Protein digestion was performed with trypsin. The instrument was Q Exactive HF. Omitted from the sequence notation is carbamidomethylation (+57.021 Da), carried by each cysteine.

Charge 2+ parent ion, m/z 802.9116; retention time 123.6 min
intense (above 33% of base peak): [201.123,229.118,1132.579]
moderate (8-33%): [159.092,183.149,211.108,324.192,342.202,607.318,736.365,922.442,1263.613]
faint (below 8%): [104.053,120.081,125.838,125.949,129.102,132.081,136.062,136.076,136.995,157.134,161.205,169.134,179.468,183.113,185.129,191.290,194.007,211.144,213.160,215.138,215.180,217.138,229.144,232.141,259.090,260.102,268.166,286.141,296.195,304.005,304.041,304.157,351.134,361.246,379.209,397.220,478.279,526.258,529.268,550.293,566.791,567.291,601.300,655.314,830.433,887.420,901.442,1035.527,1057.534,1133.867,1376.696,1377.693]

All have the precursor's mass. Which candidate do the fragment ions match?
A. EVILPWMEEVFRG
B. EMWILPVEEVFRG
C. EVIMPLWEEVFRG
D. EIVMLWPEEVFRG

Option C, EVIMPLWEEVFRG. Matched fragment ions of the b and y series: 9 for A, 5 for B, 13 for C and 9 for D.

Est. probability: 99%
Labelled peaks:
104.053 immonium M
120.081 immonium F
159.092 immonium W
183.149 internal PL-CO
201.123 a2
211.108 b2-H2O
211.144 internal PL
213.160 internal VI
229.118 b2
232.141 y2
259.090 internal EE
324.192 b3-H2O
342.202 b3
379.209 y3
478.279 y4
566.791 y9++
567.291 y9++ isotope
607.318 y5
655.314 internal PLWEE
736.365 y6
922.442 y7
1035.527 y8
1132.579 y9
1263.613 y10
1376.696 y11
1377.693 y11 isotope